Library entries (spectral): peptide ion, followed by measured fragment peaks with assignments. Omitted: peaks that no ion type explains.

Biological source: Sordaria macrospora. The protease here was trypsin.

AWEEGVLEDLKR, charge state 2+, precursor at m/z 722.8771
102.056=3 [E immonium]
159.092=7 [W immonium]
175.119=16 [y(1)]
230.129=47 [a(2)]
231.098=1 [internal EE-CO]
241.081=1 [internal EE-H2O]
258.124=77 [b(2)]
259.093=5 [internal EE]
303.212=3 [y(2)]
387.165=17 [b(3)]
415.181=2 [internal EEGV]
416.297=17 [y(3)]
516.211=2 [b(4)]
531.325=15 [y(4)]
573.228=4 [b(5)]
585.309=2 [y(10)-H2O++]
594.315=8 [y(10)++]
660.365=27 [y(5)]
672.292=7 [b(6)]
773.449=72 [y(6)]
872.517=20 [y(7)]
929.545=74 [y(8)]
1040.570=7 [y(9)-H2O]
1058.586=70 [y(9)]
1169.621=16 [y(10)-H2O]
1187.621=100 [y(10)]
Chance of being right: 99%

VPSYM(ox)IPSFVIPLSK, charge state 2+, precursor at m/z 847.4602
129.102=14 [y(1)-H2O]
130.086=6 [y(1)-NH3]
136.076=12 [Y immonium]
147.113=9 [y(1)]
169.133=12 [a(2)]
183.149=8 [internal IP-CO]
185.092=6 [internal PS]
197.128=11 [b(2)]
211.144=7 [internal IP]
216.134=6 [y(2)-H2O]
234.145=27 [y(2)]
284.159=9 [b(3)]
298.174=9 [internal IPS]
431.227=9 [internal PSFV]
444.281=100 [y(4)]
495.192=21 [internal PSYM(ox)]
544.315=12 [internal PSFVI]
557.368=12 [y(5)]
594.255=15 [b(5)]
608.272=22 [internal PSYM(ox)I]
679.350=14 [a(6)]
707.339=19 [b(6)]
740.403=11 [y(13)-H2O++]
797.926=19 [y(14)++]
838.452=7 [precursor-H2O++]
987.585=86 [y(9)]
1038.488=12 [b(9)]
1100.677=13 [y(10)]
1137.559=13 [b(10)]
1183.700=6 [y(11)-CH4SO]
1229.695=19 [y(11)-H2O]
1250.656=11 [b(11)]
1433.793=6 [y(13)-CH4SO]
Chance of being right: 90%

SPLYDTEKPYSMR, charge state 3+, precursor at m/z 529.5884
136.076=13 [Y immonium]
157.097=31 [a(2)]
175.119=7 [y(1)]
183.149=18 [internal PL-CO]
185.092=22 [b(2)]
211.144=10 [internal PL]
217.082=2 [internal DT]
231.097=1 [internal TE]
240.134=9 [internal EK-H2O]
251.103=2 [internal YS]
258.144=2 [internal EK]
279.097=6 [internal YD]
280.165=4 [b(3)-H2O]
298.177=6 [b(3)]
327.156=6 [y(5)++]
328.114=3 [internal DTE-H2O]
346.123=2 [internal DTE]
362.134=4 [internal YDT-H2O]
374.205=2 [internal PLY]
380.144=4 [internal YDT]
391.204=1 [y(6)++]
392.183=3 [internal LYD]
489.234=3 [internal PLYD]
493.227=2 [internal LYDT]
506.248=2 [y(8)++]
509.184=3 [internal YDTE]
556.256=11 [y(4)]
636.283=5 [y(5)-NH3]
645.294=14 [y(10)++]
653.307=100 [y(5)]
781.405=18 [y(6)]
910.449=9 [y(7)]
1011.482=9 [y(8)]
1126.519=25 [y(9)]
1402.669=16 [y(11)]
Chance of being right: 99%